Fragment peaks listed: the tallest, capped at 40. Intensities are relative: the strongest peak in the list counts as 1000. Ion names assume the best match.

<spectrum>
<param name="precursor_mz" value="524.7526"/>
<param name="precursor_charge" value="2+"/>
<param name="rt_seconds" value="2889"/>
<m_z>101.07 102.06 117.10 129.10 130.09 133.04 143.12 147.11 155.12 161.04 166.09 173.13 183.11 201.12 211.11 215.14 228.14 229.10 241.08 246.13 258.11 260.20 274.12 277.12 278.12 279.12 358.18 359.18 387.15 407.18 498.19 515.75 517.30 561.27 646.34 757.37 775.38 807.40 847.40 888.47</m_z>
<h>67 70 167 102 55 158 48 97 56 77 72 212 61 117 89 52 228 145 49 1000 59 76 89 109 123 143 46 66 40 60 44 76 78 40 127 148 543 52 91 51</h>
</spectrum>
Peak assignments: 147.11 y_1 +K, 260.20 y_2 +L, 517.30 y_4 +EQ, 646.34 y_5 +E, 775.38 y_6 +E, 888.47 y_7 +I, 274.12 b_2 +C[Carbamidomethyl]I, 129.10 y_1-H2O, 130.09 y_1-NH3, 757.37 y_6-H2O, 133.04 a_1, 246.13 a_2, 515.75 precursor-H2O(2+), 258.11 internal EQ, 387.15 internal EEQ, 101.07 Imm-Q, 102.06 Imm-E
Assignment: C[Carbamidomethyl]IEEEQLK
How sure: firm
Elemental formula: C43H73N11O17S
Intensity explained: 57%
Cleavages seen: 6 of 7
Protein match: RNA polymerase II-associated protein 3 (RPAP3, Q5ZKQ3)
Order not fixed by the main ion series: E5-Q6

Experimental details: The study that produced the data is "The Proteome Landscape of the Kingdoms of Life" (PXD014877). The sample: organism: Gallus gallus; fraction: high-pH fraction 7. Proteins were subjected to digestion with trypsin. MS2 spectra: HCD, acquired on Q Exactive.